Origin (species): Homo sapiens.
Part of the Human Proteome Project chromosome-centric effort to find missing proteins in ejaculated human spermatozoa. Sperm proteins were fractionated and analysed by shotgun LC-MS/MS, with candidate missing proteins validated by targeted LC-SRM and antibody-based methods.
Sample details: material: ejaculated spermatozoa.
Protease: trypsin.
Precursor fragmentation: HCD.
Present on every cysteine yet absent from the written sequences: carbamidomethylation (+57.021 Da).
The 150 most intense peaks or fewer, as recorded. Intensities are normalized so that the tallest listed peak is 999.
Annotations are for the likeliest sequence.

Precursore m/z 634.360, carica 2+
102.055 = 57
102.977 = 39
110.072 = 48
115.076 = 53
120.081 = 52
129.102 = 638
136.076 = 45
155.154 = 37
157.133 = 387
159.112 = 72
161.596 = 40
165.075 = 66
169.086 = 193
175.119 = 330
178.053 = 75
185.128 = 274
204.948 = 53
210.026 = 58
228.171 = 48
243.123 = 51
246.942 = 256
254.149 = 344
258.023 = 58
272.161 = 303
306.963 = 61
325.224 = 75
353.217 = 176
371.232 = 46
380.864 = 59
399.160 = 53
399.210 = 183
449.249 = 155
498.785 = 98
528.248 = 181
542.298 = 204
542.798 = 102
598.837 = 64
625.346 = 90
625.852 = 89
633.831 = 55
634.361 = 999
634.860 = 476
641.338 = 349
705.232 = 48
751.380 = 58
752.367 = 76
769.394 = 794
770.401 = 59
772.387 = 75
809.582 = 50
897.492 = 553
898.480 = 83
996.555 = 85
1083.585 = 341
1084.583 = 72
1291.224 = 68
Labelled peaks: 175.119 y1, 399.210 y3, 528.248 y4, 641.338 y5, 769.394 y6, 897.492 y7, 449.249 y7++, 996.555 y8, 498.785 y8++, 1083.585 y9, 542.298 y9++, 598.837 y10++, 185.128 b2, 272.161 b3, 371.232 b4, 751.380 y6-H2O, 752.367 y6-NH3, 254.149 b3-H2O, 353.217 b4-H2O, 157.133 a2, 625.346 precursor-H2O++, 634.361 precursor++, 228.171 VK internal, 102.055 E immonium, 110.072 H immonium, 542.798 y9++ iso1, 625.852 precursor-H2O++ iso1, 634.860 precursor++ iso1, 770.401 y6 iso1, 1084.583 y9 iso1
Leading candidate: ALSVKQLESHR
Certainty: 99%
Monoisotopic mass: 1266.7044 Da
Intensity explained: 74%
Bonds covered: 9 of 10
Taxon: Homo sapiens
Observed mass: 1266.705 Da